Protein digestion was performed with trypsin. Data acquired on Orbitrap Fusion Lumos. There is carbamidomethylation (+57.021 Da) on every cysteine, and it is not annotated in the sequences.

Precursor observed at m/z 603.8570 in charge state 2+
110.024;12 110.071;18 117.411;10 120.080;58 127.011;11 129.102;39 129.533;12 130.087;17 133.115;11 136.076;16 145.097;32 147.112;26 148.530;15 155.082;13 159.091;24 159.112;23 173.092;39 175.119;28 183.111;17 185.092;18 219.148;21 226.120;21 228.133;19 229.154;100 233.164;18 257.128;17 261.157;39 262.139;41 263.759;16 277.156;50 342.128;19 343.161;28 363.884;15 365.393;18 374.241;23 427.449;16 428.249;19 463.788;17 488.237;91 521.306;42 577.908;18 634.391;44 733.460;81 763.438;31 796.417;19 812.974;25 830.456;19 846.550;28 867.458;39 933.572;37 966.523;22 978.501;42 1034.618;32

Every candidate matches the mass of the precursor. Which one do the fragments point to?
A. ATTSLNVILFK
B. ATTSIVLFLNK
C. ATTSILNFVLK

ATTSIVLFLNK, option B. Matched b and y ion counts: 6 for A, 10 for B and 6 for C.

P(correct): 0.99
Explained peaks: imm(F) 120.080, y1-H2O 129.102, y1-NH3 130.087, a2 145.097, y1 147.112, b2-H2O 155.082, b2 173.092, y2 261.157, b4-H2O 343.161, y3 374.241, y4 521.306, y5 634.391, y6 733.460, y7 846.550, y8 933.572, y9 1034.618